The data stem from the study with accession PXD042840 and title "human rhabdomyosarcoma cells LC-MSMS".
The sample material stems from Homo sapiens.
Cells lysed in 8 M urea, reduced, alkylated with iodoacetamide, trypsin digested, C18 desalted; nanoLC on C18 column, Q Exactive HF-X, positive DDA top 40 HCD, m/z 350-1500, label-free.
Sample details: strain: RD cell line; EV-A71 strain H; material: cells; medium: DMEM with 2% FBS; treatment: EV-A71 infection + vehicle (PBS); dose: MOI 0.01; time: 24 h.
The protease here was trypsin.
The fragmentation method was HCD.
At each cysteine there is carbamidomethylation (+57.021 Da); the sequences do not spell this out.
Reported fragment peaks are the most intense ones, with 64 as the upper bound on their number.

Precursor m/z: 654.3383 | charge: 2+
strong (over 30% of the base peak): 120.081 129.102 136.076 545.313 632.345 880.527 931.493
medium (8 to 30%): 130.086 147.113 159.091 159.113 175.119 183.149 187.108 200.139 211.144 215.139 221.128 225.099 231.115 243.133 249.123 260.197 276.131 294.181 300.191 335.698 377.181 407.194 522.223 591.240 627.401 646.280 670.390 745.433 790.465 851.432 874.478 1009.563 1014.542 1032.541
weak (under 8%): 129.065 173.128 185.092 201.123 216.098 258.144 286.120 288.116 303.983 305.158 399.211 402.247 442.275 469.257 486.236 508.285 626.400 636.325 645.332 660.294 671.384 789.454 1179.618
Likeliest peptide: GAFTGEISPGMIK
Match probability: 99%
Formula: C58H94N14O18S | Theoretical neutral mass: 1306.6591 Da | Intensity explained: 53% | Protein match: Triosephosphate isomerase (TPI1, P60174) | Location: 73-85 | Termini: one end was not made by the enzyme | Order taken from the database: G1-A2, P9-M11
Explained peaks: y1 = 147.113, y2 = 260.197, y5 = 545.313, y6 = 632.345, y7 = 745.433, y8 = 874.478, y9 = 931.493, y10 = 1032.541, y11 = 1179.618, b2 = 129.065, b3 = 276.131, b4 = 377.181, y1-H2O = 129.102, y1-NH3 = 130.086, y10-H2O = 1014.542, precursor-H2O++ = 645.332, internal IS-CO = 173.128, internal SP = 185.092, internal IS = 201.123, internal EI-CO = 215.139, internal FT-CO = 221.128, internal FT-H2O = 231.115, internal EI = 243.133, internal FT = 249.123, internal PGM = 286.120, immonium F = 120.081